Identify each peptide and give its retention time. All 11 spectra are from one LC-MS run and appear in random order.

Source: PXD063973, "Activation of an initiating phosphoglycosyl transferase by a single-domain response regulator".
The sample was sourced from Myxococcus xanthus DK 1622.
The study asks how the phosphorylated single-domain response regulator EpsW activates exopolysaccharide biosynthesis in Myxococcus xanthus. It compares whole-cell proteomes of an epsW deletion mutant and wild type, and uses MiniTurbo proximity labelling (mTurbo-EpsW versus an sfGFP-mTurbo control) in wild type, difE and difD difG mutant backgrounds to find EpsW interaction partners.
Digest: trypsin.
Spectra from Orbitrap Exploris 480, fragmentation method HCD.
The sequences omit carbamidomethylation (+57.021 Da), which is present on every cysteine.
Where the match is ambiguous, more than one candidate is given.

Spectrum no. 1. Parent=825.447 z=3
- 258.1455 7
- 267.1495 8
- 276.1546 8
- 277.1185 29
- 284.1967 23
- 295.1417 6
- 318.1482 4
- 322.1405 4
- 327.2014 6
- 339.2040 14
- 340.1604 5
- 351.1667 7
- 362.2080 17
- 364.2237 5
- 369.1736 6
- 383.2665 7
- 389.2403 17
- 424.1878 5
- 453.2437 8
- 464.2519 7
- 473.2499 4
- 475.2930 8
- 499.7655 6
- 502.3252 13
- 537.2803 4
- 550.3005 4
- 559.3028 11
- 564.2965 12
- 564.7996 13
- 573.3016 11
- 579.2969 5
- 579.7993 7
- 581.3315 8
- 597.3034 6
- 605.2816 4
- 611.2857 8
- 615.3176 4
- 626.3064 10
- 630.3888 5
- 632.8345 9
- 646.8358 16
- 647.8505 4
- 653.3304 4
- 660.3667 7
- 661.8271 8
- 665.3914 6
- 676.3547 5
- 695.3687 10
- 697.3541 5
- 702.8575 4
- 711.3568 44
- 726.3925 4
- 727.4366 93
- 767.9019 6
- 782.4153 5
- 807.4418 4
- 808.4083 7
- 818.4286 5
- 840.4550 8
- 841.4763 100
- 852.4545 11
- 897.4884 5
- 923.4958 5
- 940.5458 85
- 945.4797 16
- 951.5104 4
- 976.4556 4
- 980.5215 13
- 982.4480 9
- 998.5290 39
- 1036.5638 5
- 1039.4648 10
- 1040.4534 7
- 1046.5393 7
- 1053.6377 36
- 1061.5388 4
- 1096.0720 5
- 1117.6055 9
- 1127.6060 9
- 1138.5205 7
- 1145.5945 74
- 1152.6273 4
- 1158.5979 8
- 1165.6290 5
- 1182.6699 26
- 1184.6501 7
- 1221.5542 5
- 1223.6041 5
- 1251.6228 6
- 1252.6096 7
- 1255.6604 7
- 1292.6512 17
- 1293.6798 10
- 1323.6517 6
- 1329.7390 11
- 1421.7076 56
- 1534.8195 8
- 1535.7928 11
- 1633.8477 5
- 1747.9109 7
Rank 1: VALVGREDGTFFEIVNPQILEK 99%
What each peak is: {"258.15": "y2-H2O", "267.15": "int. FF-CO", "276.15": "y2", "277.12": "int. FE", "284.20": "b3", "295.14": "int. FF", "327.20": "int. IVN", "339.20": "int. PQI", "340.16": "int. NPQ", "364.22": "y6²⁺", "383.27": "b4", "389.24": "y3", "424.19": "int. FFE", "453.24": "int. NPQI", "499.77": "b10²⁺", "502.33": "y4", "564.30": "b11-H2O²⁺", "564.80": "b11-H2O²⁺ isotope", "573.30": "b11²⁺", "581.33": "int. PQILE", "630.39": "y5", "646.84": "b12²⁺", "711.36": "b13²⁺", "727.44": "y6", "767.90": "b14²⁺", "840.46": "b8", "841.48": "y7", "897.49": "b9", "940.55": "y8", "980.52": "b10-H2O", "998.53": "b10", "1046.54": "y18²⁺", "1053.64": "y9", "1096.07": "y19²⁺", "1117.61": "a11", "1145.59": "b11", "1152.63": "y20²⁺", "1165.63": "y10-NH3", "1182.67": "y10", "1292.65": "b12", "1329.74": "y11", "1421.71": "b13", "1633.85": "b15", "1747.91": "b16"}
Elution time: 36.5 minutes

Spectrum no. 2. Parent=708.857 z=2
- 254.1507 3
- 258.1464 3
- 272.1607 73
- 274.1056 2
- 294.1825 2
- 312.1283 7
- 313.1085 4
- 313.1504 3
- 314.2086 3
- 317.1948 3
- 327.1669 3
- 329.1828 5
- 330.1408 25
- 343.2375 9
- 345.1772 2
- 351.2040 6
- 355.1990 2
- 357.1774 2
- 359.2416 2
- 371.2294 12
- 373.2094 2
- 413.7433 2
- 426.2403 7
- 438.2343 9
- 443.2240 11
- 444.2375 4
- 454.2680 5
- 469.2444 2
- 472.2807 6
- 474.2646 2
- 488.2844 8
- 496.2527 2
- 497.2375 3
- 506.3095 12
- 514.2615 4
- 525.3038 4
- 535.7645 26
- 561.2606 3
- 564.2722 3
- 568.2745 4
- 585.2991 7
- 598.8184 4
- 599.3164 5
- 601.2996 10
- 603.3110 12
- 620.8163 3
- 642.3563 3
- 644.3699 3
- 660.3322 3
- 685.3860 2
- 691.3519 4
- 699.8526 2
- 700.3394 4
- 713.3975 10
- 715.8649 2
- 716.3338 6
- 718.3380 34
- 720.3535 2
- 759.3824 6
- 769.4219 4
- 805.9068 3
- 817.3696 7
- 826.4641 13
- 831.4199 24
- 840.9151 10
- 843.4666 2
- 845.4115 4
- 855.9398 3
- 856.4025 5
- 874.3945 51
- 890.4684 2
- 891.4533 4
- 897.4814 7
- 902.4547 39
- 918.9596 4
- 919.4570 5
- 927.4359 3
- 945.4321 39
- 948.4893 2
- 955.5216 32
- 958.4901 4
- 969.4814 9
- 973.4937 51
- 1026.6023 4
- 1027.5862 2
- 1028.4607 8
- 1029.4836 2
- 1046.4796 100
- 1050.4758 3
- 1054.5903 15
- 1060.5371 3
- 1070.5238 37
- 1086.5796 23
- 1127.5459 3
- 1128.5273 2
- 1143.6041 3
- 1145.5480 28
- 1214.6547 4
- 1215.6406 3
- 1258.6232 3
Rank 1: SALVTAGTDYSGFK 99%
What each peak is: {"254.15": "b3-H2O", "272.16": "b3", "274.11": "int. GTD", "294.18": "y2", "314.21": "int. LVT", "329.18": "int. VTAG", "351.20": "y3", "371.23": "b4", "438.23": "y4", "454.27": "b5-H2O", "472.28": "b5", "525.30": "b6-H2O", "564.27": "y11-H2O²⁺", "601.30": "y5", "620.82": "y12-H2O²⁺", "699.85": "precursor-H2O²⁺", "700.34": "precursor-NH3²⁺", "716.33": "y6", "817.37": "y7", "874.39": "y8", "945.43": "y9", "1028.46": "y10-H2O", "1046.48": "y10", "1127.55": "y11-H2O", "1128.53": "y11-NH3", "1145.55": "y11", "1258.62": "y12"}
Probable co-eluting peptide: ARVESVALEVPAGGQVEDAAR, 3+, precursor 708.71. Ions: y3 317.19, y5 561.26, b6 642.36, y6 660.33, b7 713.40, y8 845.41, b9 955.52, b10 1054.59, y11 1070.52
Elution time: 22.5 minutes

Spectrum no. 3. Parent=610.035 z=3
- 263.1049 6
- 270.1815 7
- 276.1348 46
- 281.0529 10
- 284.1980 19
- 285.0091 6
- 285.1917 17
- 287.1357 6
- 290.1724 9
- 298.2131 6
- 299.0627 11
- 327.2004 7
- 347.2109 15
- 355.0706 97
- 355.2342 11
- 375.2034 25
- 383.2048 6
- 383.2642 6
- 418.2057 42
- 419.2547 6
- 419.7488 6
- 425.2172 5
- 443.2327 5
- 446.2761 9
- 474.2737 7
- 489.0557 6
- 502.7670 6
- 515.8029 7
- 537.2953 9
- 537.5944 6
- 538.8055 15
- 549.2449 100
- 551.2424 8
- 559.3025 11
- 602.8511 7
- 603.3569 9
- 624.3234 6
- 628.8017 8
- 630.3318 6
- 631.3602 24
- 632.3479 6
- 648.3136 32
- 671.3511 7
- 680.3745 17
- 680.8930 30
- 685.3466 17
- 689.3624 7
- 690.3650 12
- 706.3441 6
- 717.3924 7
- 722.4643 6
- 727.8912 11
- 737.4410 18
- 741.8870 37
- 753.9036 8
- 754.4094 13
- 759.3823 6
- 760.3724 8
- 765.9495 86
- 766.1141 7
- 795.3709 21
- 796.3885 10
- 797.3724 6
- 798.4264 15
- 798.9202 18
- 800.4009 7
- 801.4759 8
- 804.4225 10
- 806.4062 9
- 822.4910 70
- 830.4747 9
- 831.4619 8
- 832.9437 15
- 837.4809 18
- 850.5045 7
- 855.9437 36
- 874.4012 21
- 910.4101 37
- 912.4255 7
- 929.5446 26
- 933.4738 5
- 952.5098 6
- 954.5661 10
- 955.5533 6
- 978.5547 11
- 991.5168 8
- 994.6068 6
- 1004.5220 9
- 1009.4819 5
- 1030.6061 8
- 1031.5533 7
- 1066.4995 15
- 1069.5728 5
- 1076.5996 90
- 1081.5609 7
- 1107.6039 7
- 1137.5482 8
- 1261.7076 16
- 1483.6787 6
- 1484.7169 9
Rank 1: AILGLVGKPESLIQYVK 99%
What each peak is: {"270.18": "int. GLV", "284.20": "int. ILG", "285.19": "int. VGK", "298.21": "b3", "327.20": "int. GLVG", "355.23": "b4", "383.26": "int. LGLV", "538.81": "y9²⁺", "602.85": "y10²⁺", "603.36": "y10²⁺ isotope", "631.36": "y11²⁺", "680.89": "y12²⁺", "737.44": "y13²⁺", "765.95": "y14²⁺", "822.49": "y15²⁺", "850.50": "y7", "1076.60": "y9", "1261.71": "y11"}
Probable co-eluting peptide: GAFVVGSAAGVDFVMGDAR, 3+, precursor 609.30. Ions: b3 276.13, b4 375.20, y4 418.21, b5 474.27, y5 549.24, y6 648.31, b8 689.36, y8 910.41, y9 1009.48, y10 1066.50
Elution time: 33.5 minutes

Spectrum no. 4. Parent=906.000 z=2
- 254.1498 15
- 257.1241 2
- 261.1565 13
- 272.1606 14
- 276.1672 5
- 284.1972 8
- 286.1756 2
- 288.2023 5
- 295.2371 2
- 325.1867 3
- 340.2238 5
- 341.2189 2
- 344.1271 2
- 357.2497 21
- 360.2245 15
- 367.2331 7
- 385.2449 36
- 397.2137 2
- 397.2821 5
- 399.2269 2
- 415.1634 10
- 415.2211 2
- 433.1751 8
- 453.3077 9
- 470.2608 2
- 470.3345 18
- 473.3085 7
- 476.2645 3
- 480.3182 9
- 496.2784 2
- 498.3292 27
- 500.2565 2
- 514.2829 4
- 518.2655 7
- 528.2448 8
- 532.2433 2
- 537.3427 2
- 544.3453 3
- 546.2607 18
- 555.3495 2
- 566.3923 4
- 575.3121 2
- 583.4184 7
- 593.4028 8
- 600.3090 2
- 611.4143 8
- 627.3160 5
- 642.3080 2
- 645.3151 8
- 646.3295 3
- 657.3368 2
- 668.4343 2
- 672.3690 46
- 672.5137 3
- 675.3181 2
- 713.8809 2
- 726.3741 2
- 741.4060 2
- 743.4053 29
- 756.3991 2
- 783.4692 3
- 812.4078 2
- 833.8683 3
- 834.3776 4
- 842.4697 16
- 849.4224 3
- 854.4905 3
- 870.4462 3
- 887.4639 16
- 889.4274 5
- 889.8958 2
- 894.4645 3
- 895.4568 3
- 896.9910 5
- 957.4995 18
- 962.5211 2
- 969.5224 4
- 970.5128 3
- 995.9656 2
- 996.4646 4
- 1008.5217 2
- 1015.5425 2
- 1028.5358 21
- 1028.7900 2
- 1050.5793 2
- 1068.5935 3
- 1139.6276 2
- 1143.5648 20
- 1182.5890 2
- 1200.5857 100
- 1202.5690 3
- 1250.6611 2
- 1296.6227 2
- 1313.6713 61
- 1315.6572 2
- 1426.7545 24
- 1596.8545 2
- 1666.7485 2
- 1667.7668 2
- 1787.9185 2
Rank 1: LTGLLLGDADVAPGTELR 99%
What each peak is: {"254.15": "b3-H2O", "272.16": "b3", "284.20": "int. GLL", "288.20": "y2", "325.19": "int. VAPG", "357.25": "a4", "367.23": "b4-H2O", "385.24": "b4", "397.28": "int. GLLL", "399.23": "int. LLGD", "470.33": "a5", "480.32": "b5-H2O", "498.33": "b5", "575.31": "y5", "583.42": "a6", "593.40": "b6-H2O", "611.41": "b6", "657.34": "y13²⁺", "668.43": "b7", "672.37": "y6", "713.88": "y14²⁺", "726.37": "y7-NH3", "743.41": "y7", "842.47": "y8", "854.49": "b9", "896.99": "precursor-H2O²⁺", "957.50": "y9", "969.52": "b10", "1028.54": "y10", "1050.58": "b11-H2O", "1068.59": "b11", "1139.63": "b12", "1143.56": "y11", "1200.59": "y12", "1313.67": "y13", "1426.75": "y14", "1596.85": "y16"}
Elution time: 32.8 minutes

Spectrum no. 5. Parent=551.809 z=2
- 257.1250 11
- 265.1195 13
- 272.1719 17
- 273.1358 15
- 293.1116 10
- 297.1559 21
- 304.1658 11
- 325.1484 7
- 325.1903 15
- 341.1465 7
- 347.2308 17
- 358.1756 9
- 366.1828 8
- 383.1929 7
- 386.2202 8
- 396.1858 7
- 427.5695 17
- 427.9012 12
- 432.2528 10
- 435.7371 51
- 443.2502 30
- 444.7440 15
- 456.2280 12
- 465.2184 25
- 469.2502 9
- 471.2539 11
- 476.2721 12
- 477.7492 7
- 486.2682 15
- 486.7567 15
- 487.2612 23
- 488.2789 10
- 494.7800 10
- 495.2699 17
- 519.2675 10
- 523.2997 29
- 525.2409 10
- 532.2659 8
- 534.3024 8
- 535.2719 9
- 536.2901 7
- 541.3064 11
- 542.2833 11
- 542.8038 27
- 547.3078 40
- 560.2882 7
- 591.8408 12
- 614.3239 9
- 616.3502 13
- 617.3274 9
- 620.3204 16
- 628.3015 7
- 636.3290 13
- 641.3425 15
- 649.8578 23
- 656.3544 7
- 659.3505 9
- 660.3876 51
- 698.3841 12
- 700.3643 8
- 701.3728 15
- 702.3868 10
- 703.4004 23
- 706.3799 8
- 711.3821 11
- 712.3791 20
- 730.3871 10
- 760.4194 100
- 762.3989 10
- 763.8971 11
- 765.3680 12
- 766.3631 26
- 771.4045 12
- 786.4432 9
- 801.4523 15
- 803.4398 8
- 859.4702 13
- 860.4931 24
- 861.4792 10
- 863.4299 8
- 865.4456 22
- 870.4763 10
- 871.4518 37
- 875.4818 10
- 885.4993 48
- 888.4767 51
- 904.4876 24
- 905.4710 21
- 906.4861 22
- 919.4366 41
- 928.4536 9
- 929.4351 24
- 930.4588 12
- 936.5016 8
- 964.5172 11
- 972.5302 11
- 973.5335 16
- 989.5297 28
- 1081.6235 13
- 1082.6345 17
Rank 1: ITQGGVAELSK 99%
What each peak is: {"325.19": "b3-H2O", "347.23": "y3", "383.19": "b4-NH3", "435.74": "y9-H2O²⁺", "444.74": "y9²⁺", "476.27": "y4", "486.27": "y10-H2O²⁺", "486.76": "y10-NH3²⁺", "495.27": "y10²⁺", "542.80": "precursor-H2O²⁺", "547.31": "y5", "703.40": "y7", "760.42": "y8", "870.48": "y9-H2O", "871.45": "y9-NH3", "888.48": "y9", "989.53": "y10"}
Elution time: 15.3 minutes

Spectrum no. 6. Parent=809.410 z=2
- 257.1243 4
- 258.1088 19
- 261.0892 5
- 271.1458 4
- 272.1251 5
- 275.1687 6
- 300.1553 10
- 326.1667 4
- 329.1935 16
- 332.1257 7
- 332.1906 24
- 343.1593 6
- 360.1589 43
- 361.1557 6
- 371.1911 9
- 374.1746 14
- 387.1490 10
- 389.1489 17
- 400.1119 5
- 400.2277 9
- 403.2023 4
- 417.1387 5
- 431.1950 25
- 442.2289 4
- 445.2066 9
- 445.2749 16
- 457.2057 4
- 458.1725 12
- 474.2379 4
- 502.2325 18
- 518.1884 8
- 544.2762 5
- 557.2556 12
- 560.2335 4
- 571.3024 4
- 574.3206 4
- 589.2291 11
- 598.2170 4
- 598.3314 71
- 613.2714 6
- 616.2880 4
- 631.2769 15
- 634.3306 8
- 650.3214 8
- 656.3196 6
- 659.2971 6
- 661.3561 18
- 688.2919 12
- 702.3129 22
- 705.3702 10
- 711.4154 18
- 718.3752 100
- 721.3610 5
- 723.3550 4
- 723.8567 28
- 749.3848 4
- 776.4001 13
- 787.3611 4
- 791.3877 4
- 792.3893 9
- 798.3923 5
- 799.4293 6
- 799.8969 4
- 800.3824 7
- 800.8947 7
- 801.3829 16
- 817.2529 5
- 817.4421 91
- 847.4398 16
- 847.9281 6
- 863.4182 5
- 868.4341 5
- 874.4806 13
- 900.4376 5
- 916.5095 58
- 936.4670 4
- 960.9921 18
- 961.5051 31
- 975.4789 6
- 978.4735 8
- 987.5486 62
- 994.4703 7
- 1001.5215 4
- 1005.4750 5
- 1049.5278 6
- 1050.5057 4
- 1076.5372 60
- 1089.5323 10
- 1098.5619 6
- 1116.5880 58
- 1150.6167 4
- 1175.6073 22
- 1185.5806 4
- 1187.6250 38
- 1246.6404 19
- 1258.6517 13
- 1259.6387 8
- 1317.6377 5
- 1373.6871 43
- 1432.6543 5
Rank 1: MIDAAEAVVGSEIGGAK 99%
What each peak is: {"258.11": "int. DAA", "272.13": "int. AAE", "275.17": "y3", "300.16": "int. IDA", "332.19": "y4", "343.16": "int. AAEA", "360.16": "b3", "371.19": "int. IDAA", "387.15": "int. DAAE", "403.20": "a4", "431.20": "b4", "445.27": "y5", "474.24": "a5", "502.23": "b5", "574.32": "y6", "613.27": "b6-H2O", "631.28": "b6", "661.36": "y7", "702.31": "b7", "718.38": "y8", "799.43": "y9-H2O", "800.89": "precursor-NH3²⁺", "801.38": "b8", "817.44": "y9", "900.44": "b9", "916.51": "y10", "987.55": "y11", "1098.56": "y12-H2O", "1116.59": "y12", "1187.63": "y13", "1258.65": "y14", "1373.69": "y15"}
Probable co-eluting peptide: LMEAVDSYIPTPQR, 2+, precursor 810.40. Ions: b3 374.17, y3 400.23, b5 544.28, y5 598.33, y6 711.42, y7 874.48, y8 961.51, y9 1076.54, y10 1175.61, y11 1246.64, b12 1317.64
Elution time: 27.1 minutes

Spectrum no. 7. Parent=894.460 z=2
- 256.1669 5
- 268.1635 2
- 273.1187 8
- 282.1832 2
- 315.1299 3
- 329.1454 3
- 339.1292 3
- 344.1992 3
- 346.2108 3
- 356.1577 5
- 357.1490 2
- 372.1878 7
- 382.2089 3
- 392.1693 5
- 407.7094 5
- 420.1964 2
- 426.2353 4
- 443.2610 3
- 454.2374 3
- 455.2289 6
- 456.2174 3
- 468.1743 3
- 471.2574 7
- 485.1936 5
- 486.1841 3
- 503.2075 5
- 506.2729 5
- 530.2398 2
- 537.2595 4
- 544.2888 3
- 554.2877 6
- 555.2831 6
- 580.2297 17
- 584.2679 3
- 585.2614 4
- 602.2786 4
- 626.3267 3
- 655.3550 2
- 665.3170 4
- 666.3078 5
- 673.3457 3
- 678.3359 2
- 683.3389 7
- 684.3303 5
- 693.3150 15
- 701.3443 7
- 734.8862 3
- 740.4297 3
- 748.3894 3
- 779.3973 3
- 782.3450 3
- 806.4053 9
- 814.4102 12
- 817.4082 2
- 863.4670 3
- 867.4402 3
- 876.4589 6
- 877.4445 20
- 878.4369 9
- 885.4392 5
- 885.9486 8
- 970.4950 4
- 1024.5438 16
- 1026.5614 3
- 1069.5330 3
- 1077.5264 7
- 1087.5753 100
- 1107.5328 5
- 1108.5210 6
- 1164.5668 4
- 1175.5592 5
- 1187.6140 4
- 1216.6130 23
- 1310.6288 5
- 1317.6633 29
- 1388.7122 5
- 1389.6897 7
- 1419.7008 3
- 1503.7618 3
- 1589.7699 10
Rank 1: VVSNATEPIAIIGMGCR 99%
What each peak is: {"268.16": "b3-H2O", "273.12": "int. SNA", "372.19": "int. VSNA", "382.21": "b4-H2O", "392.17": "y3", "443.26": "a5", "471.26": "b5", "544.29": "y10²⁺", "554.29": "b6-H2O", "580.23": "y5", "673.35": "a7", "683.34": "b7-H2O", "693.32": "y6", "701.34": "b7", "806.41": "y7", "877.44": "y8", "885.95": "precursor-NH3²⁺", "1087.58": "y10", "1216.61": "y11", "1317.66": "y12", "1388.71": "y13", "1589.77": "y15"}
Elution time: 30.4 minutes

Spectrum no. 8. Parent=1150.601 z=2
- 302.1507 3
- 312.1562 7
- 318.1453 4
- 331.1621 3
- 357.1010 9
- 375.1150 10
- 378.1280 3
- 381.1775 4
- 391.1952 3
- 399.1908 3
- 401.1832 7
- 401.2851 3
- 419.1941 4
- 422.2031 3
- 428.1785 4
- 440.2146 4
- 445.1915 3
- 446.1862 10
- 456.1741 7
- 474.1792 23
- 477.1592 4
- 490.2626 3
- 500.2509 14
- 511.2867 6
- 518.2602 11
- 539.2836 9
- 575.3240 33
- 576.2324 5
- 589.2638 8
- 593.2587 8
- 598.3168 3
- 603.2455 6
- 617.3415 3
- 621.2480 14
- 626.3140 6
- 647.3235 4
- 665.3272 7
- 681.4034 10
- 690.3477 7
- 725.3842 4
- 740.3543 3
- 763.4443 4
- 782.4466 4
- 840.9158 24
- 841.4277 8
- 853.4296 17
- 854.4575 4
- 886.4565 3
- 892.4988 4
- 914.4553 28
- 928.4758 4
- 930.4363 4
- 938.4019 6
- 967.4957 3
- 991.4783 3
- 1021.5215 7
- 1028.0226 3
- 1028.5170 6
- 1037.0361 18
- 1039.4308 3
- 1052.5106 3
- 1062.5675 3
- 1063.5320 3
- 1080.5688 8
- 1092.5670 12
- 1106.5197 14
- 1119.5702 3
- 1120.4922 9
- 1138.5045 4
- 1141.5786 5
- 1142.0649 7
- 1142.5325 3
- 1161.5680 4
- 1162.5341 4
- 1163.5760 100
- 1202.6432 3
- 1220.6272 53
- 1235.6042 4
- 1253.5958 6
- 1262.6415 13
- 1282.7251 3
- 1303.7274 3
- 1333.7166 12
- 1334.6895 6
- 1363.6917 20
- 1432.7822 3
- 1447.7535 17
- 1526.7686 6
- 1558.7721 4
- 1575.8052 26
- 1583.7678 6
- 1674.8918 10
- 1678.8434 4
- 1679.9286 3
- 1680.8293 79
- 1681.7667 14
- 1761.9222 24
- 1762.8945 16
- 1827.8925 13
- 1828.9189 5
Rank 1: GGLPDVSVQNIGAAEENTFLLR 99%
What each peak is: {"312.16": "int. PDV", "399.19": "int. PDVS", "401.29": "y3", "422.20": "b5-H2O", "440.21": "b5", "511.29": "a6", "539.28": "b6", "598.32": "a7", "626.31": "b7", "725.38": "b8", "763.44": "y6", "853.43": "b9", "892.50": "y7", "967.50": "b10", "1021.52": "y8", "1028.02": "y19-H2O²⁺", "1028.52": "y19-NH3²⁺", "1037.04": "y19²⁺", "1062.57": "b11-H2O", "1063.53": "b11-NH3", "1080.57": "b11", "1092.57": "y9", "1119.57": "b12-H2O", "1141.58": "precursor-H2O²⁺", "1142.06": "precursor-NH3²⁺", "1220.63": "y11", "1262.64": "b14-NH3", "1333.72": "y12", "1447.75": "y13", "1558.77": "y14-NH3", "1575.81": "y14", "1674.89": "y15", "1761.92": "y16"}
Probable co-eluting peptide: DDSGVFPGYTVPNVYDPMISK, 2+, precursor 1151.03. Ions: b4 375.12, y5 575.32, b6 621.25, y6 690.35, b10 1039.43, b11 1138.50, y10 1163.58, y12 1363.69, y14 1583.77, y15 1680.83, y16 1827.89
Elution time: 35.3 minutes

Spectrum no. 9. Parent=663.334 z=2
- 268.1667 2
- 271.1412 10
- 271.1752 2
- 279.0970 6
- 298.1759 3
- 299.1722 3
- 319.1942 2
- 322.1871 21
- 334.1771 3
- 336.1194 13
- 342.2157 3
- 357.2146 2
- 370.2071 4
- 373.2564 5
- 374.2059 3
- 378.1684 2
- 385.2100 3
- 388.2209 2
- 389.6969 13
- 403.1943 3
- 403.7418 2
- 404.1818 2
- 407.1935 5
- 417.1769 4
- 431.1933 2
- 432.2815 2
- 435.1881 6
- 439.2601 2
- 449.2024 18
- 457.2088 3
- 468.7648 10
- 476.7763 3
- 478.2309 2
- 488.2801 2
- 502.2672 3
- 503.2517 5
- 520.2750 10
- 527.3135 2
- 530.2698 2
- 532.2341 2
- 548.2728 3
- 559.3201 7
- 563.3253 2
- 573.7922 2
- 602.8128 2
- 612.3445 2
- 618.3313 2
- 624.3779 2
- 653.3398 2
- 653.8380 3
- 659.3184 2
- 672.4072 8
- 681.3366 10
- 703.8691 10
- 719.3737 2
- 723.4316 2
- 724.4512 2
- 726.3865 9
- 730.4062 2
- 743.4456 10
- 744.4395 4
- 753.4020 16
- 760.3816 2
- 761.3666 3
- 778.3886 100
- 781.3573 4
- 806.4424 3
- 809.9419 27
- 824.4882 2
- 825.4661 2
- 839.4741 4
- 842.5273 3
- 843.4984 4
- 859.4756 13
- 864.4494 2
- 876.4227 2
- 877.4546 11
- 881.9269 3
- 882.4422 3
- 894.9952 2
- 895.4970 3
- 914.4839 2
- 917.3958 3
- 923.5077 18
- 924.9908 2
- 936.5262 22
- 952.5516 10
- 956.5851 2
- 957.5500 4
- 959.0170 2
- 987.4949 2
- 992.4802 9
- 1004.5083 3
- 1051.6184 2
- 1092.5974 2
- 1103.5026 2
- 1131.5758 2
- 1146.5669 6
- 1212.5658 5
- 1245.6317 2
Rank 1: LGYDVPPFDFR 90%
What each peak is: {"322.19": "y2", "334.18": "b3", "336.12": "int. GYD", "378.17": "int. YDV", "389.70": "y6²⁺", "431.19": "b4-H2O", "435.19": "int. GYDV", "449.20": "b4", "457.21": "int. PPFD", "520.28": "a5", "548.27": "b5", "681.34": "y5", "760.38": "y6-H2O", "761.37": "y6-NH3", "778.39": "y6", "877.45": "y7", "992.48": "y8", "1212.57": "y10"}
Probable co-eluting peptide: ILKGDPVTAGVPLYMLTAK, 3+, precursor 663.05. Ions: y4 432.28, y5 563.33, y6 726.39, b8 824.49, y7 839.47, y8 936.53, b10 952.55, b11 1051.62
Elution time: 32.7 minutes

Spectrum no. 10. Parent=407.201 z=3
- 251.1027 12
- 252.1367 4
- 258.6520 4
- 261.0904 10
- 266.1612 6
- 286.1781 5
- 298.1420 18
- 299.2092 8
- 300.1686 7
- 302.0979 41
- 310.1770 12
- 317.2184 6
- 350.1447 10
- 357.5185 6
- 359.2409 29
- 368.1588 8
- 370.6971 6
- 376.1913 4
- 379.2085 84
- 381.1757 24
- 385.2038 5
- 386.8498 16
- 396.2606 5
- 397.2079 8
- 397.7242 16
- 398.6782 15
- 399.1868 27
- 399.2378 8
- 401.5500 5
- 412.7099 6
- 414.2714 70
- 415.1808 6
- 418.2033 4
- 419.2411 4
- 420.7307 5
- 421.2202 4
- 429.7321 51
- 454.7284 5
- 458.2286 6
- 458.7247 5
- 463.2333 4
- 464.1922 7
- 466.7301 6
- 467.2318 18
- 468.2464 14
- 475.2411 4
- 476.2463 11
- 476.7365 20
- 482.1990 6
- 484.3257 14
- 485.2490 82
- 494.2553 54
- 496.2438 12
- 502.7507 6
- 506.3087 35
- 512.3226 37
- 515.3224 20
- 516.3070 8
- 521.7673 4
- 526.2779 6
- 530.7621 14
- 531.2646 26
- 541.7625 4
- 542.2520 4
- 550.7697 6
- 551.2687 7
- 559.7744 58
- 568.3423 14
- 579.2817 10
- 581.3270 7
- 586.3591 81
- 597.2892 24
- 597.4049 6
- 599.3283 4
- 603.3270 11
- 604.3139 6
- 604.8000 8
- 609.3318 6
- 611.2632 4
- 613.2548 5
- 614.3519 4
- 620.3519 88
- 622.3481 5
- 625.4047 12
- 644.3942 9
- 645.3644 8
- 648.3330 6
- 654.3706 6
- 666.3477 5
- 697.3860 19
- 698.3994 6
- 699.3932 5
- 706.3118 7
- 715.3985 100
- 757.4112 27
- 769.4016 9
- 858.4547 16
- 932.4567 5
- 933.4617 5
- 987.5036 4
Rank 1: TMETHNFLAR 99%
What each peak is: {"350.14": "int. ETH-H2O", "359.24": "y3", "368.16": "int. ETH", "370.70": "y6-NH3²⁺", "379.21": "y6²⁺", "420.73": "y7-H2O²⁺", "421.22": "y7-NH3²⁺", "429.73": "y7²⁺", "482.20": "int. ETHN", "485.25": "y8-H2O²⁺", "494.26": "y8²⁺", "506.31": "y4", "550.77": "y9-H2O²⁺", "551.27": "y9-H2O²⁺ isotope", "559.77": "y9²⁺", "603.33": "y5-NH3", "620.35": "y5", "757.41": "y6", "858.45": "y7", "987.50": "y8"}
Probable co-eluting peptide: IREIIEASYK, 3+, precursor 407.90. Ions: y2 310.18, y3 397.21, b3 399.24, y4 468.25, b4 512.32, y5 597.29, b5 625.40
Elution time: 17.1 minutes

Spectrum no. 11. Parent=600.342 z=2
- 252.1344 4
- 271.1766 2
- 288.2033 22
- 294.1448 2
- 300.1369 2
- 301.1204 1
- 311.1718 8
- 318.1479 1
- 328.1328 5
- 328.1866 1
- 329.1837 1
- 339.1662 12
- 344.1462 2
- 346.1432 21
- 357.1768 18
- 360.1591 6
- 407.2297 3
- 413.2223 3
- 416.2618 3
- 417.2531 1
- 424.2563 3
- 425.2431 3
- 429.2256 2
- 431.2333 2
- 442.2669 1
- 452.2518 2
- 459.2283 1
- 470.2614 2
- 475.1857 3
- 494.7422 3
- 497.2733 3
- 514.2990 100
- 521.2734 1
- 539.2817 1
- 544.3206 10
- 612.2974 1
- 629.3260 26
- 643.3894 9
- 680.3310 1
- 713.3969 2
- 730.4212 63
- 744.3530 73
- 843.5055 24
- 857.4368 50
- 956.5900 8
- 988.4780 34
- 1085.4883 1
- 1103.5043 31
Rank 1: ENLISVQQLR 99%
What each peak is: {"271.18": "y2-NH3", "288.20": "y2", "329.18": "a3", "339.17": "b3-H2O", "357.18": "b3", "416.26": "y3", "442.27": "a4", "452.25": "b4-H2O", "470.26": "b4", "539.28": "b5-H2O", "544.32": "y4", "643.39": "y5", "713.40": "y6-NH3", "730.42": "y6", "843.51": "y7", "956.59": "y8"}
Elution time: 24.1 minutes